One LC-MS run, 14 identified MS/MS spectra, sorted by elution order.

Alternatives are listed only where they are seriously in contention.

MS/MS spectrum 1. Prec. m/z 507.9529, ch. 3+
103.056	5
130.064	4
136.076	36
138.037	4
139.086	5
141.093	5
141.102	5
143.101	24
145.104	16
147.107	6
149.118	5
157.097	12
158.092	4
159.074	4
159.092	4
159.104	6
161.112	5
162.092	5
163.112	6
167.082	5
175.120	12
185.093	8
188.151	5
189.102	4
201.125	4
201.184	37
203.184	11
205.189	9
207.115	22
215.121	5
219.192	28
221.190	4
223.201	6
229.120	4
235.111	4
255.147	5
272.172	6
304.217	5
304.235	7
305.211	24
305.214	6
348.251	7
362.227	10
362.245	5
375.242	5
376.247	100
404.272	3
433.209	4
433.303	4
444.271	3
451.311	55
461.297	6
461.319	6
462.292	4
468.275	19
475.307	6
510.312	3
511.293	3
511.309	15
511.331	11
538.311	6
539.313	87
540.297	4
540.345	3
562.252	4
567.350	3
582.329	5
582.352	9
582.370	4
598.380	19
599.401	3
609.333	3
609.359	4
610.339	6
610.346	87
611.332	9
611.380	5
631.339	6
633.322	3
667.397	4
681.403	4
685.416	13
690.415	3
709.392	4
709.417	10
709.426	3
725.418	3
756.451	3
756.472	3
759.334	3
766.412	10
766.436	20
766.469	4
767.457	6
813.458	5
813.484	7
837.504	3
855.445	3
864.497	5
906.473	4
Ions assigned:
mz,ion
136.076,imm. Y
157.097,int(VG)
159.074,int(AS)
305.211,cleaved tag
348.251,a1
376.247,b1
433.303,y1-H2O
451.311,y1
511.309,a2
539.313,b2
582.352,a3
598.380,y2
610.346,b3
667.397,y3-H2O
685.416,y3
709.417,b4
756.451,y4
766.436,b5
813.484,y5
Proposed peptides:
1. [iTRAQ8plex]-AYAVGASFK[iTRAQ8plex] (prob. 0.99)
Bonds covered: 8 of 8; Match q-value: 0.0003; Residues the ladder does not order: none

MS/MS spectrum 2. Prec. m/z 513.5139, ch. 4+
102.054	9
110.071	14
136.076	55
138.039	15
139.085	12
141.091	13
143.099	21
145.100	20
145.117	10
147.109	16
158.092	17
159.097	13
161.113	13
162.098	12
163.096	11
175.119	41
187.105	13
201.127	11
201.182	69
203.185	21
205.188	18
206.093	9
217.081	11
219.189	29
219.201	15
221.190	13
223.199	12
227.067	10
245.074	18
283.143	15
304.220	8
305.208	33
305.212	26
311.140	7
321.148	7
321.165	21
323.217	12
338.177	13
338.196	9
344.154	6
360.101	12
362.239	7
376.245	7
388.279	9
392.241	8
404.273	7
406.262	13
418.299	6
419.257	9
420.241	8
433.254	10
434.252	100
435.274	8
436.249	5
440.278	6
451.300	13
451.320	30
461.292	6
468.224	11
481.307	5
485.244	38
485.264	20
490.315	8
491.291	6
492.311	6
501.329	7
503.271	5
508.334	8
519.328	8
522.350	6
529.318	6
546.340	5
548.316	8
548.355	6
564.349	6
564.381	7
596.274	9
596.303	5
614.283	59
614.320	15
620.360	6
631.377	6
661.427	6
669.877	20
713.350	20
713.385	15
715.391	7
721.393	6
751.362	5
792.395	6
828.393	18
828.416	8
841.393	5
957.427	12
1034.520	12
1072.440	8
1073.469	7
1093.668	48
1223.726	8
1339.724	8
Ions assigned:
mz,ion
102.054,imm. E
136.076,imm. Y
158.092,y1-NH3
175.119,y1
305.208,cleaved tag
321.148,y2-NH3
338.177,y2
360.101,int(DED)
406.262,a1
434.252,b1
468.224,y3-NH3
481.307,b3-H2O++
485.244,y3
490.315,b3++
529.318,b2-H2O
596.274,y4-H2O
614.283,y4
669.877,b6++
713.350,y5
792.395,int(K[iTRAQ8plex]DED)
828.393,y6
957.427,y7
1072.440,y8
1223.726,b5
Proposed peptides:
1. [iTRAQ8plex]-ELK[iTRAQ8plex]DEDVEFYR (prob. 0.99)
Bonds covered: 9 of 10; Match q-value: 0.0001; Residues the ladder does not order: L2-K3

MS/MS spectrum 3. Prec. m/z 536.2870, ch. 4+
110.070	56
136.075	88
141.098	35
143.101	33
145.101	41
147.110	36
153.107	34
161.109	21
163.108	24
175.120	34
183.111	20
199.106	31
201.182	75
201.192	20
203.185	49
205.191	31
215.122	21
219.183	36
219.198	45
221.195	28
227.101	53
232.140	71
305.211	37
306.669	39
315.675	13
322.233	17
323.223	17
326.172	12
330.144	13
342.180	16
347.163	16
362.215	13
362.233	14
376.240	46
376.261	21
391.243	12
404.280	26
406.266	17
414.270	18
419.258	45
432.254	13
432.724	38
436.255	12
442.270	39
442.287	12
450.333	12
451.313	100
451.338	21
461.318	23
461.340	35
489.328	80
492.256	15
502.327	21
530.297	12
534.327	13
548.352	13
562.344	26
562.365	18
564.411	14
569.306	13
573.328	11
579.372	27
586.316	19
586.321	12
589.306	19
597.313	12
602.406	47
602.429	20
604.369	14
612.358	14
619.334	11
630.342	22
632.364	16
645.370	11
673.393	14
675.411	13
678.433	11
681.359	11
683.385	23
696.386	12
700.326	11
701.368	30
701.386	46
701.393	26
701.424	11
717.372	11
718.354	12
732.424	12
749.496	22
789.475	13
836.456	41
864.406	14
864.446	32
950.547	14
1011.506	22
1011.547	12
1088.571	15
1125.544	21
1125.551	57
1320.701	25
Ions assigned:
mz,ion
110.070,imm. H
136.075,imm. Y
305.211,cleaved tag
306.669,b3-H2O++
315.675,b3++
414.270,a1
432.724,b5++
442.270,b1
451.313,y1
562.344,y2-NH3
579.372,y2
630.342,b3
678.433,y3
683.385,b4-H2O
701.386,b4
789.475,y4-H2O
864.446,b5
1011.506,b6
1125.551,b7
Proposed peptides:
1. [iTRAQ8plex]-HSTAYFNLPEVQK[iTRAQ8plex] (prob. 0.99)
Bonds covered: 9 of 12; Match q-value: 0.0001; Residues the ladder does not order: S2-T3, L8-E10

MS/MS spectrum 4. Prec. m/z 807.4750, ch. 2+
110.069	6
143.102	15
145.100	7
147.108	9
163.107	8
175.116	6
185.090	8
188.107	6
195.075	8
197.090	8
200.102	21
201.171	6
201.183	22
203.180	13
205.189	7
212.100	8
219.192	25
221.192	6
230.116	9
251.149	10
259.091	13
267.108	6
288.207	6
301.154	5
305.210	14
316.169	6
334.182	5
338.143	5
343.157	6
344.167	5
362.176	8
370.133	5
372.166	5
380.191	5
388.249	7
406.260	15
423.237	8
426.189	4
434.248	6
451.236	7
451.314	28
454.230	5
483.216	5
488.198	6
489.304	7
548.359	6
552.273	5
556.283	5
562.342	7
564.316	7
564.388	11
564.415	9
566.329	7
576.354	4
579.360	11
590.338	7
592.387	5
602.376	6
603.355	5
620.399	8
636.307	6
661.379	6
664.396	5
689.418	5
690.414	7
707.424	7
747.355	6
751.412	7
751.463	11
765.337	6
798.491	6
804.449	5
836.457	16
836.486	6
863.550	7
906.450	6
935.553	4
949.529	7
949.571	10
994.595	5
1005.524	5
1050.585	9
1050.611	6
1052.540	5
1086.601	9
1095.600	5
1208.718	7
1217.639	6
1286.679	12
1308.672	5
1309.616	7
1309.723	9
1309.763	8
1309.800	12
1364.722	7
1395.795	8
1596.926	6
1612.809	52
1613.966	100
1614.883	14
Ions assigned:
mz,ion
305.210,cleaved tag
406.260,b1
451.314,y1
489.304,b2-H2O
592.387,a3
602.376,b3-H2O
620.399,b3
798.491,precursor-H2O++
863.550,y5
935.553,b6
994.595,y6
1050.585,b7
1208.718,y8
1613.966,precursor
Proposed peptides:
1. [iTRAQ8plex]-TTIMLADLK[iTRAQ8plex] (prob. 0.90)
Bonds covered: 6 of 8; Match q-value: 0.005; Residues the ladder does not order: T2-I3, L5-A6

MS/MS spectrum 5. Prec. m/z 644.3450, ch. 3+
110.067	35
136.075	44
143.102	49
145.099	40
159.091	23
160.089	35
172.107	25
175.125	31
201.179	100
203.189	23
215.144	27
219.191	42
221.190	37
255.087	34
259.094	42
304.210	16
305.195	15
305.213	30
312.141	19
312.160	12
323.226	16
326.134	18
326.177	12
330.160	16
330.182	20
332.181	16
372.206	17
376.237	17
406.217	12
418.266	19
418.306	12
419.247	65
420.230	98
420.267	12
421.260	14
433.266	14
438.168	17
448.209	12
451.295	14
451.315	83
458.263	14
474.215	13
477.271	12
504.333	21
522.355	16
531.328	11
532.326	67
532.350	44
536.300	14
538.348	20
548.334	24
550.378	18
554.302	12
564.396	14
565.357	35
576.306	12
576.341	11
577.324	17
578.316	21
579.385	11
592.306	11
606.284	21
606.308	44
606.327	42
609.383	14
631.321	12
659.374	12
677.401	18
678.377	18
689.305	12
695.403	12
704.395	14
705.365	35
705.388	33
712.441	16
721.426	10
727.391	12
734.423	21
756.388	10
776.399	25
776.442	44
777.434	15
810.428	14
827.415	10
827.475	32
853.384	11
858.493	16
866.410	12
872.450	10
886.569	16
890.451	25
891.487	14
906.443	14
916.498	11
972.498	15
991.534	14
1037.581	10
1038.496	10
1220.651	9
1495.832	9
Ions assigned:
mz,ion
159.091,imm. W
305.213,cleaved tag
451.315,y1
548.334,y2-NH3
565.357,y2
578.316,y7++
606.327,b2
677.401,a3
695.403,y3-NH3
705.388,b3
712.441,y3
810.428,y4-NH3
872.450,b5-H2O
890.451,b5
991.534,b6
Proposed peptides:
1. [iTRAQ8plex]-DWVANTLDFNK[iTRAQ8plex] (prob. 0.99)
Bonds covered: 8 of 10; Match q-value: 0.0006; Organism: Arachis hypogaea; Residues the ladder does not order: D1-W2, L7-D8

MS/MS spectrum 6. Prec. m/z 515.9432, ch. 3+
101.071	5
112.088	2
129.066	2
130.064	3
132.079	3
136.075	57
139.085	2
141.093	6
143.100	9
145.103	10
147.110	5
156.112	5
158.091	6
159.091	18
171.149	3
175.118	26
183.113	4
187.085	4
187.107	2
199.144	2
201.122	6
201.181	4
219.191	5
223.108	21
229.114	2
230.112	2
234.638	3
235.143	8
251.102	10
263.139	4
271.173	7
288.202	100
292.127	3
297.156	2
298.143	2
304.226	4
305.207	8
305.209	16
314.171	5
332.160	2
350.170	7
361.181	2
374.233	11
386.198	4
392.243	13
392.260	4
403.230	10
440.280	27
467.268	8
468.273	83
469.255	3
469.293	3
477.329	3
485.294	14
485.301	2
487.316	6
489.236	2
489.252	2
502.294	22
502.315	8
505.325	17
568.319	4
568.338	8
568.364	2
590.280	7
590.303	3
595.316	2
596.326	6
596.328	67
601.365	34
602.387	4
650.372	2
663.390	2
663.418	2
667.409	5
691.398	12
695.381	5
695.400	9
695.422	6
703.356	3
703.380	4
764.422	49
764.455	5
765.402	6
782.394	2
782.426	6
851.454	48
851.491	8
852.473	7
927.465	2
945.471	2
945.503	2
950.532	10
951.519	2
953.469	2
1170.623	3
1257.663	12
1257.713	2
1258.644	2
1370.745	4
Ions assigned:
mz,ion
101.071,imm. Q
112.088,imm. R-NH3
136.075,imm. Y
158.091,y1-NH3
171.149,int(VV-CO)
175.118,y1
187.107,int(VS)
199.144,int(VV)
223.108,int(SY-CO)
235.143,int(YV-CO)
251.102,int(SY)
263.139,int(YV)
271.173,y2-NH3
288.202,y2
305.209,cleaved tag
314.171,int(VVD)
332.160,int(VSY-H2O)
350.170,int(VSY)
386.198,y3-NH3
403.230,y3
440.280,a1
468.273,b1
502.294,y4
568.338,a2
596.328,b2
601.365,y5
667.409,a3
695.400,b3
764.422,y6
765.402,b4-NH3
782.426,b4
851.454,y7
927.465,b5-H2O
945.503,b5
950.532,y8
1258.644,b8
Proposed peptides:
1. [iTRAQ8plex]-YQVSYVVDLR (prob. 0.99)
Bonds covered: 9 of 9; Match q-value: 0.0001; Residues the ladder does not order: none

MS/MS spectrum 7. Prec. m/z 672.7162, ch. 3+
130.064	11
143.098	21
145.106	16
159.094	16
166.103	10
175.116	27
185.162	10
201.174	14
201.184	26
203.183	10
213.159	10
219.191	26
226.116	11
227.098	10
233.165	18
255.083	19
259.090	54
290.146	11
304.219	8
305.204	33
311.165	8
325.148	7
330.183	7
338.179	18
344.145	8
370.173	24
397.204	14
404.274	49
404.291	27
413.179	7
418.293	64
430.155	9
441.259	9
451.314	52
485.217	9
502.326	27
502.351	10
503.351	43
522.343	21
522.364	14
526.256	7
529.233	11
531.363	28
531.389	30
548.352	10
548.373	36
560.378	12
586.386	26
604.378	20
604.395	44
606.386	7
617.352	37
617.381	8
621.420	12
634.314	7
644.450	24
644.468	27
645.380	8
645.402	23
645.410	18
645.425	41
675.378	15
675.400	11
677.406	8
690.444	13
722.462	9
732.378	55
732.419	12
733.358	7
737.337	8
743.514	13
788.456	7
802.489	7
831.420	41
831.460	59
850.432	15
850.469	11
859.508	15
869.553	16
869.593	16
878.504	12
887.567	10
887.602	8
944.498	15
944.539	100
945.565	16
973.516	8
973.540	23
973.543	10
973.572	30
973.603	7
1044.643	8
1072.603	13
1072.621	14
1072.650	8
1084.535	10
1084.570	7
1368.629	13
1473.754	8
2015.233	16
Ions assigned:
mz,ion
175.116,y1
404.274,b1
502.326,y4
503.351,b2
586.386,b3-H2O
604.395,b3
617.352,y5
732.378,y6
802.489,b5
831.460,y7
859.508,b6
944.539,y8
973.572,b7
1072.621,b8
Proposed peptides:
1. [iTRAQ8plex]-VVTPTGNVLVDDLTLR (prob. 0.99)
Bonds covered: 12 of 15; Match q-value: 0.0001; Residues the ladder does not order: P4-T5, L13-L15

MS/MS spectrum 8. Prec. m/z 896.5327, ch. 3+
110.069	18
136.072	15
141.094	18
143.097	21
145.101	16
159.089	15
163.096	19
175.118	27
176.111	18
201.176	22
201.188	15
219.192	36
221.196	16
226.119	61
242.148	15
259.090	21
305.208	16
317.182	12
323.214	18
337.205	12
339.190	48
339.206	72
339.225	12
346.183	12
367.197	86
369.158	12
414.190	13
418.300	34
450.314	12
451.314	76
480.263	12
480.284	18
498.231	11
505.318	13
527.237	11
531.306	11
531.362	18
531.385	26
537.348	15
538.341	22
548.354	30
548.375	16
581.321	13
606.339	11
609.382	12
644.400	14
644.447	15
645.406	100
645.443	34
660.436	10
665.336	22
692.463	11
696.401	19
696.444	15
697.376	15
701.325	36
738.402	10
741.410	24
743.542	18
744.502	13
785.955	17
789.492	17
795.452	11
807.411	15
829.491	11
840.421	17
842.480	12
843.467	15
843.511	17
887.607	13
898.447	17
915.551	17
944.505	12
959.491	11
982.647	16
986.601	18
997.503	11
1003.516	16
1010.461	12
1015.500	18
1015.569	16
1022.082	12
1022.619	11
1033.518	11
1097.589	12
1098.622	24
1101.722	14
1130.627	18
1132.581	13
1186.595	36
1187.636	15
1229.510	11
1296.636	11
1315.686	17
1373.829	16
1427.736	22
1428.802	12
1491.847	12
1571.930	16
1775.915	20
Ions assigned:
mz,ion
323.214,y3++
418.300,b1
451.314,y1
531.385,b2
548.375,y2
743.542,b4
744.502,y4
887.607,b6
915.551,y6
982.647,b7-H2O
986.601,y7
1101.722,b8
1373.829,b11
1571.930,b13-NH3
Proposed peptides:
1. [iTRAQ8plex]-LIIVGSITGNTNTLAGNVPPK[iTRAQ8plex] (prob. 0.90)
Bonds covered: 12 of 20; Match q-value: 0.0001; Organism: Arachis hypogaea; Residues the ladder does not order: I3-V4, G5-S6, I7-T8, G9-T11, N12-L14, G16-N17

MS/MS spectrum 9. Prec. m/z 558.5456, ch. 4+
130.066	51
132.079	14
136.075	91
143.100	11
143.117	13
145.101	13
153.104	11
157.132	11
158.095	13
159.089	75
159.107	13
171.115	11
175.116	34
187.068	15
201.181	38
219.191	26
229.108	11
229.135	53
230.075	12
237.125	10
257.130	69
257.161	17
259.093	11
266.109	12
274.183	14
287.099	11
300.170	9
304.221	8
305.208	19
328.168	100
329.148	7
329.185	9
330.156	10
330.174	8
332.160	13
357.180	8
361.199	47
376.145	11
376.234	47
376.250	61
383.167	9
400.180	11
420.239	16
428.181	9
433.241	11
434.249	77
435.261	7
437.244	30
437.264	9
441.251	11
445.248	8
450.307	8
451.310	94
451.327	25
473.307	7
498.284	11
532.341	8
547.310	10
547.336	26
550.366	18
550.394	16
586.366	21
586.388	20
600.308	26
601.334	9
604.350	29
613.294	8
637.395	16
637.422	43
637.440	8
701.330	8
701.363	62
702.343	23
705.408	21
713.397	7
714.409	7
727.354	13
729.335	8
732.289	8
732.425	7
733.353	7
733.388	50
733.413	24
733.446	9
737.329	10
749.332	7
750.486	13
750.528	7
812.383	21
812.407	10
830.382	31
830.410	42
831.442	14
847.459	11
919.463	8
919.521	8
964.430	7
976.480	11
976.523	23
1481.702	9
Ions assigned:
mz,ion
136.075,imm. Y
159.089,imm. W
305.208,cleaved tag
400.180,int(GLDN)
434.249,b1
451.310,y1
547.336,b2
550.394,y2
604.350,b3
637.422,y3
705.408,a4
733.413,b4
750.486,y4
919.463,b5
976.523,b6
1481.702,b10
Proposed peptides:
1. [iTRAQ8plex]-ELGEWGLDNYLSVK[iTRAQ8plex] (prob. 0.99)
Bonds covered: 10 of 13; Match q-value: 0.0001; Organism: Arachis hypogaea; Residues the ladder does not order: L7-Y10

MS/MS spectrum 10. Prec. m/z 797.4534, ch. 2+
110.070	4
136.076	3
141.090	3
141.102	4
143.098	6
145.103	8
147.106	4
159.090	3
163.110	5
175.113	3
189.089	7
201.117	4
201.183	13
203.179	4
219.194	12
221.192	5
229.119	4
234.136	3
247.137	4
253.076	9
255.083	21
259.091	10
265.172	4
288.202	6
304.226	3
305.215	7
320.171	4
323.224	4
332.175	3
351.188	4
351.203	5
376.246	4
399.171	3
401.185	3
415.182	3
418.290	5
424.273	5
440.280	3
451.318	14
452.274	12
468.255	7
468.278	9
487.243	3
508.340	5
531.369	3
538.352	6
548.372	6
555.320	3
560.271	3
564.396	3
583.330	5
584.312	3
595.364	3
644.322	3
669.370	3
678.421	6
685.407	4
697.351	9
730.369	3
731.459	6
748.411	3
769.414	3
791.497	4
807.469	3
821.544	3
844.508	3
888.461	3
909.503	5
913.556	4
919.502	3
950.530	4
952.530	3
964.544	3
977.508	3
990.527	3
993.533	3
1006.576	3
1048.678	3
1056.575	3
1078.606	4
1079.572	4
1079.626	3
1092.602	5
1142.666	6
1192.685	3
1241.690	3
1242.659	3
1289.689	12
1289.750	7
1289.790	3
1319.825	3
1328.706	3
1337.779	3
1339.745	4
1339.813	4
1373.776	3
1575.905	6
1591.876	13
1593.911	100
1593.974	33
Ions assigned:
mz,ion
440.280,y5-H2O++
451.318,y1
452.274,b1
538.352,y2
555.320,a2
583.330,b2
669.370,a3
685.407,y3
697.351,b3
909.503,b5
1056.575,b6
1142.666,y7
1593.911,precursor
Proposed peptides:
1. [iTRAQ8plex]-FMNVIFSK[iTRAQ8plex] (prob. 0.90)
Bonds covered: 6 of 7; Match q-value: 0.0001; Organism: Arachis hypogaea; Residues the ladder does not order: V4-I5

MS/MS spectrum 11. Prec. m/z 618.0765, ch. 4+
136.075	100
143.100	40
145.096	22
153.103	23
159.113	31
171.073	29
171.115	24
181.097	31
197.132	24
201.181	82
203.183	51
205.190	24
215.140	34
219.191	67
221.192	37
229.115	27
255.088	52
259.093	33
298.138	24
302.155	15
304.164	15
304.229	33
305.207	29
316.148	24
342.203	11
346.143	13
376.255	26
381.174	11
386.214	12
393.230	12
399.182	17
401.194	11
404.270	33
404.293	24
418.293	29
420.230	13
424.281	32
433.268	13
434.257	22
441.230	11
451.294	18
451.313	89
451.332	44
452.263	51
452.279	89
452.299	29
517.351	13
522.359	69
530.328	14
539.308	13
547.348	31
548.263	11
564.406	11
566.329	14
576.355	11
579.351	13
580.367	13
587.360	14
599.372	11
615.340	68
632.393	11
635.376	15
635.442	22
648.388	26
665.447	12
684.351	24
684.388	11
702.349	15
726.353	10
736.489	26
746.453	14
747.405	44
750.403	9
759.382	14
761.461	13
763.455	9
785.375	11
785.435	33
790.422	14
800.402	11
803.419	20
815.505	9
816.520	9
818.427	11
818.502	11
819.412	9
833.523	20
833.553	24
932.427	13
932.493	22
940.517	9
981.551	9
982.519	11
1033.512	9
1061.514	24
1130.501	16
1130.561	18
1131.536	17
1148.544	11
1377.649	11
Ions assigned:
mz,ion
136.075,imm. Y
342.203,int(VEL)
424.281,a1
451.313,y1
452.279,b1
522.359,y2
547.348,y7++
587.360,a2
615.340,b2
635.442,y3
736.489,y4
803.419,b4
816.520,y5-NH3
833.553,y5
1033.512,a6
1061.514,b6
1148.544,b7
Proposed peptides:
1. [iTRAQ8plex]-FYSTEESVELFPTLAK[iTRAQ8plex] (prob. 0.99)
Bonds covered: 11 of 15; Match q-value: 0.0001; Residues the ladder does not order: S3-T4, V8-E9, L10-F11

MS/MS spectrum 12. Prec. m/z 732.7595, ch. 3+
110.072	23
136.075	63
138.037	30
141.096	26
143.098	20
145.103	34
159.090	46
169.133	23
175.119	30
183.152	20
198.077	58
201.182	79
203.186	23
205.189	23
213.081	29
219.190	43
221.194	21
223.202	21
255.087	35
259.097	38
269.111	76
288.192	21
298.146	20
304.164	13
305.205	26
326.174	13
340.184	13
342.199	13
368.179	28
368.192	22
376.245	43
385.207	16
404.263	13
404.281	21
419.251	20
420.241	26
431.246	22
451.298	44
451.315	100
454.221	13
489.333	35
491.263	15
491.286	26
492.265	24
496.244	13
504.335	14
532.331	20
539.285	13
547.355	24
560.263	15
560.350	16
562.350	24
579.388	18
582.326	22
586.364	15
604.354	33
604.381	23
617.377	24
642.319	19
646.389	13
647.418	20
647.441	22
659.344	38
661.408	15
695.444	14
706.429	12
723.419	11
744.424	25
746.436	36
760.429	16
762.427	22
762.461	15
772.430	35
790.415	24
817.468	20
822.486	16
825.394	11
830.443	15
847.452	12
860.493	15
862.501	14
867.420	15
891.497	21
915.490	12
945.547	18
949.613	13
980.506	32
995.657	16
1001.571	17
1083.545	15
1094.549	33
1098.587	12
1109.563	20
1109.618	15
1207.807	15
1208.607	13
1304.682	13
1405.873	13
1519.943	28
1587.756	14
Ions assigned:
mz,ion
136.075,imm. Y
376.245,b1
451.315,y1
489.333,b2
617.377,b3
647.441,y3
746.436,b4
762.461,y4
817.468,b5
1109.563,b7
1304.682,b9-NH3
Proposed peptides:
1. [iTRAQ8plex]-AIQEAYEVLIDPVK[iTRAQ8plex] (prob. 0.99)
Bonds covered: 9 of 13; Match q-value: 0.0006; Residues the ladder does not order: Y6-E7, V8-I10, P12-V13

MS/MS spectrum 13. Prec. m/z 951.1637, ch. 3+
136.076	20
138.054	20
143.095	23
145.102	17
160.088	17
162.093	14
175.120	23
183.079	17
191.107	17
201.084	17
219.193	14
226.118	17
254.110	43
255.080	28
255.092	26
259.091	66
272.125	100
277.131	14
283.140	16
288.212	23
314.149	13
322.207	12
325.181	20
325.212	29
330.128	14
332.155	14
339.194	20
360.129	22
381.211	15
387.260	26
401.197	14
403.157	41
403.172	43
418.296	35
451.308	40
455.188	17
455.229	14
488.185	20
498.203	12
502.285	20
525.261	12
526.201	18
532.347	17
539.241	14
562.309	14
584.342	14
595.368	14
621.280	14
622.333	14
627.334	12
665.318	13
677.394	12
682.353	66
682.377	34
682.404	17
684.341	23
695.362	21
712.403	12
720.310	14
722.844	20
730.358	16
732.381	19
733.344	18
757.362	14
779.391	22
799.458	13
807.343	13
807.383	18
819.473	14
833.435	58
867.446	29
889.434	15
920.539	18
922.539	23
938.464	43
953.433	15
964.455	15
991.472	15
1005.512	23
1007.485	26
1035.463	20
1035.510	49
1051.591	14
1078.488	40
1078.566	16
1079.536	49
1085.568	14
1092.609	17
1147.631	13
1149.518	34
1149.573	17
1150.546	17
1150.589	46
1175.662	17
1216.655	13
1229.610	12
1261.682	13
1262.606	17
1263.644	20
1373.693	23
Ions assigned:
mz,ion
175.120,y1
682.353,y6
807.383,b5
867.446,y8
938.464,y9
1035.510,b7
1078.566,y21-NH3++
1216.655,y24++
1373.693,b10
Proposed peptides:
1. [iTRAQ8plex]-DAMGQPMPIQALATALANAPPGQQR (prob. 0.90)
Bonds covered: 8 of 24; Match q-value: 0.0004; Residues the ladder does not order: A2-Q5, P6-M7, P8-Q10, A11-L16, N18-A19, P20-Q24

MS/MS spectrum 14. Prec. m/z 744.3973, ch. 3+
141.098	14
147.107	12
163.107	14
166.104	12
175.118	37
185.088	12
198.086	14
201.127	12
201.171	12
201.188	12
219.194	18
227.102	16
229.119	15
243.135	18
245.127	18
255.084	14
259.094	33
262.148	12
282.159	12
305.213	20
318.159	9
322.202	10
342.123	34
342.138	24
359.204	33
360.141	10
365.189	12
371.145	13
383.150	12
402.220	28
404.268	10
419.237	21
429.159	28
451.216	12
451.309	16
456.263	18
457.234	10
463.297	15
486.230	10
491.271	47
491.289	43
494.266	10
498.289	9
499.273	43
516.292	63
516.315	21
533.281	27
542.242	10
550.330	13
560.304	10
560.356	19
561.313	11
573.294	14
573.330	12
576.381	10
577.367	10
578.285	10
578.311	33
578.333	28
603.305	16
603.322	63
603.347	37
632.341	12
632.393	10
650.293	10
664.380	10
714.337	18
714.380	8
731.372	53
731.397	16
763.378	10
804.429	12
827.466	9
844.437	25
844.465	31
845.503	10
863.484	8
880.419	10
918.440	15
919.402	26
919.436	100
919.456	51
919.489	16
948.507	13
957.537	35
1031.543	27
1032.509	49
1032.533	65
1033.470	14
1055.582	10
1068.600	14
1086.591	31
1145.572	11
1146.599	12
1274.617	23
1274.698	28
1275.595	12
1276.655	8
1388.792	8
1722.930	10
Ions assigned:
mz,ion
175.118,y1
305.213,cleaved tag
402.220,y3-NH3
419.237,y3
429.159,int(SPED)
463.297,a1
491.289,b1
499.273,y4-NH3
516.292,y4
550.330,a2
560.304,b2-H2O
578.333,b2
603.322,y5
731.372,y6
804.429,b4
844.465,y7
919.436,b5
957.537,y8
1032.533,b6
1068.600,y9-H2O
1086.591,y9
1722.930,y15-H2O
Proposed peptides:
1. [iTRAQ8plex]-WSPEDILELLQSPPFR (prob. 0.99)
Bonds covered: 13 of 15; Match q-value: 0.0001; Organism: Arachis hypogaea; Residues the ladder does not order: P3-E4, P14-F15

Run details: Organism(s): Arachis hypogaea. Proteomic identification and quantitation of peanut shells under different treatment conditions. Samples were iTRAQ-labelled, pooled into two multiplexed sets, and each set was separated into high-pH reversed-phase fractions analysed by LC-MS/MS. Recorded for this sample: run type: fraction series; material: shell; extract: high-pH reversed-phase peptide fraction; itraq channels: mixed treatment conditions. The digestion used trypsin. Acquired on TripleTOF 5600.